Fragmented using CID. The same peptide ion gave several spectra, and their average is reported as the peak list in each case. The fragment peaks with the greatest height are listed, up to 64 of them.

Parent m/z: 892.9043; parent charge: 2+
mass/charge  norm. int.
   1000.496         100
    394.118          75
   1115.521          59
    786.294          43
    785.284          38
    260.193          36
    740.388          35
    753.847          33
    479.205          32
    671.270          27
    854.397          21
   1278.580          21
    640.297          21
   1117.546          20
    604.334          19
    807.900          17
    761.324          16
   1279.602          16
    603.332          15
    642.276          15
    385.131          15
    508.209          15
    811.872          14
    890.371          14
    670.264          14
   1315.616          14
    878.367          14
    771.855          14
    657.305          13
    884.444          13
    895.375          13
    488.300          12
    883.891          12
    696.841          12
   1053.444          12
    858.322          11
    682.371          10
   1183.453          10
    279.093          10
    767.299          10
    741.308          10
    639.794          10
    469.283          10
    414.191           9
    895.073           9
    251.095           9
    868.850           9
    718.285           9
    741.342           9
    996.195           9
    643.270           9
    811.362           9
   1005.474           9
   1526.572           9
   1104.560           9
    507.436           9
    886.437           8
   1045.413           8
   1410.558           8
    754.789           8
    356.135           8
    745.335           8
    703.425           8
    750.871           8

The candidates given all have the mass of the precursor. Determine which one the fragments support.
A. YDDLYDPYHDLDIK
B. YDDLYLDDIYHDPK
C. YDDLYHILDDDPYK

The answer is A, YDDLYDPYHDLDIK. Matching the b and y ions to the spectrum gives 16 for A, 8 for B and 8 for C.

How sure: 0.99
What each peak is:
ion	m/z
y8	1000.496
b3	394.118
y9	1115.521
b6	785.284
y2	260.193
y6	740.388
y12++	753.847
y10	1278.580
y10 isotope	1279.602
y5	603.332
a5	642.276
y13++ isotope	811.872
b5	670.264
y4	488.300
p-H2O++	883.891
b2	279.093
PYHDLD internal	741.308
y10++	639.794
a2	251.095
a5 isotope	643.270
y13++	811.362
b8	1045.413
b11	1410.558
y12-NH3++	745.335